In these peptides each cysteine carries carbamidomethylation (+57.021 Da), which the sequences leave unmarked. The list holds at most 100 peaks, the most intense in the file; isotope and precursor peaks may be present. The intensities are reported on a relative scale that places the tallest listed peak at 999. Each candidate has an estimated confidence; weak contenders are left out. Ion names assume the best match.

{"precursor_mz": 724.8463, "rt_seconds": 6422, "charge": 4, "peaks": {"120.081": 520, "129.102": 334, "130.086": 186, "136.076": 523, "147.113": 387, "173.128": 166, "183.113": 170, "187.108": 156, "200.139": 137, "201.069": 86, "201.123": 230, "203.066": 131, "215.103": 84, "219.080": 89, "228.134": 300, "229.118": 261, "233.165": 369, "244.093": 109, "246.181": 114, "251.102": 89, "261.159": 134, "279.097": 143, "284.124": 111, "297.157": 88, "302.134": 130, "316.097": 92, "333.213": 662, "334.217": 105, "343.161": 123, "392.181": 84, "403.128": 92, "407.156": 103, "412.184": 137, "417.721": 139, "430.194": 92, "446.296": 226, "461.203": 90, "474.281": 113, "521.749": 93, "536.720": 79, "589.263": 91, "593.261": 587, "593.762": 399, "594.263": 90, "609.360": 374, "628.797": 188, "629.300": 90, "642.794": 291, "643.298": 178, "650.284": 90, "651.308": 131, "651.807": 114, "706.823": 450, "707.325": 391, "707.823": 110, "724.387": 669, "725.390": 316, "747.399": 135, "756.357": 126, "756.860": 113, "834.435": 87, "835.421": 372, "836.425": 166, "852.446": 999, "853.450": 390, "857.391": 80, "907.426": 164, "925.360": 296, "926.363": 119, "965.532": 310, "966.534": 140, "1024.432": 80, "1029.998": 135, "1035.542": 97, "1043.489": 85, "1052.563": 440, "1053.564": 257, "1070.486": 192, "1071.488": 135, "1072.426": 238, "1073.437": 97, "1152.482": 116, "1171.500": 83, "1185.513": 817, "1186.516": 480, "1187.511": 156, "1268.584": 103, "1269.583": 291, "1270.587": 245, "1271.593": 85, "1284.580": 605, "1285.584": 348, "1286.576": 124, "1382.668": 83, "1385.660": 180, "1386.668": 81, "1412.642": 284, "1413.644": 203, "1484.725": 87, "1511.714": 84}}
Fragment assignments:
- 120.081: F immonium
- 129.102: y_1-H2O
- 130.086: y_1-NH3
- 136.076: Y immonium
- 147.113: y_1
- 173.128: int SL-CO
- 183.113: int SL-H2O
- 187.108: int VS
- 200.139: int VQ-CO
- 201.069: int MS-H2O
- 201.123: int SL
- 203.066: int SD
- 215.103: int DV
- 219.080: int MS
- 228.134: int VQ
- 233.165: a_2
- 244.093: int QD
- 246.181: y_2
- 251.102: int YD-CO
- 261.159: b_2
- 279.097: int YD
- 284.124: int VSD-H2O
- 302.134: int VSD
- 333.213: y_3
- 334.217: y_3 isotope
- 343.161: int DVQ
- 392.181: int DYI
- 407.156: int QDY
- 417.721: y_7-H2O²⁺
- 430.194: int QVSD
- 446.296: y_4
- 474.281: b_4
- 593.261: b_9²⁺
- 593.762: b_9²⁺ isotope
- 594.263: b_9²⁺ 2nd isotope
- 609.360: y_5
- 642.794: b_10²⁺
- 643.298: b_10²⁺ isotope
- 706.823: b_11²⁺
- 707.325: b_11²⁺ isotope
- 707.823: b_11²⁺ 2nd isotope
- 747.399: b_6
- 756.357: b_12²⁺
- 756.860: b_12²⁺ isotope
- 834.435: y_7-H2O
- 835.421: y_7-NH3
- 836.425: y_7-NH3 isotope
- 852.446: y_7
- 853.450: y_7 isotope
- 857.391: b_14²⁺
- 907.426: b_7
- 965.532: y_8
- 966.534: y_8 isotope
- 1035.542: y_9-NH3
- 1052.563: y_9
- 1053.564: y_9 isotope
- 1070.486: b_8
- 1071.488: b_8 isotope
- 1185.513: b_9
- 1186.516: b_9 isotope
- 1187.511: b_9 2nd isotope
- 1284.580: b_10
- 1285.584: b_10 isotope
- 1286.576: b_10 2nd isotope
- 1385.660: y_12
- 1386.668: y_12 isotope
- 1412.642: b_11
- 1413.644: b_11 isotope
- 1484.725: y_13
- 1511.714: b_12
Leading candidate: LFGRWSCYDVQVSDMSLQDYISVK
Probability correct: 99%
Modifications: only the fixed ones
Formula: C129H194N32O40S2
Error: -0.4 ppm
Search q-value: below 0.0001

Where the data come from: Sample source (organism): Trichoplusia ni. Experimental condition: strain: High Five cells; material: purified recombinant human UBR4/KCMF1/CALM1 complex with copurified insect proteins; extract: HisTrap affinity and size-exclusion purification. Digested with trypsin. Instrument: Orbitrap Exploris 480, HCD.